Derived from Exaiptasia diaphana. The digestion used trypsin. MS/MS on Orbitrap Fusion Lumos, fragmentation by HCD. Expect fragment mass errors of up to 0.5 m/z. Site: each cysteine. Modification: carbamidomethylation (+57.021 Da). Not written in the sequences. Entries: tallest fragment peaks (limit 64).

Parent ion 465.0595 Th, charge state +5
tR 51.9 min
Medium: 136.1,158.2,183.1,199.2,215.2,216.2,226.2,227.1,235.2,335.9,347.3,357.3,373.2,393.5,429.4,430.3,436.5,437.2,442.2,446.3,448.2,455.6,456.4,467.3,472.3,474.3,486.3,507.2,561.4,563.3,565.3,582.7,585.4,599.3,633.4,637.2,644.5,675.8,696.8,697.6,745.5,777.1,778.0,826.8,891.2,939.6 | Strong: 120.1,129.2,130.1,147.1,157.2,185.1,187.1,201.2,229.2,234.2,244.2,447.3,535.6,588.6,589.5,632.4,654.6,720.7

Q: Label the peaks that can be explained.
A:
  147.1 y(1)
  234.2 y(2)
  347.3 y(3)
  446.3 y(4)
  561.4 y(5)
  632.4 y(6)
  745.5 y(7)
  939.6 y(9)
  599.3 y(11)^2
  777.1 y(14)^2
  826.8 y(15)^2
  891.2 y(16)^2
  185.1 b(2)
  335.9 b(6)^2
  563.3 b(10)^2
  129.2 y(1)-H2O
  216.2 y(2)-H2O
  157.2 a(2)
  720.7 y(13)^2 or b(13)^2
  633.4 y(6) isotope

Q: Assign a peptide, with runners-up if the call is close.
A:
1. ALLDKEVLDQEKGHLADVLSK [secure, 99%]

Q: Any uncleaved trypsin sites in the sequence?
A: 2 found, after K5 and K12.

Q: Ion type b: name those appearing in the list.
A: b2, b6 and b10.

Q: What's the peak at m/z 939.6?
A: At m/z 939.6 the ion is y(9), which denotes the last 9 residues (GHLADVLSK), charge 1+.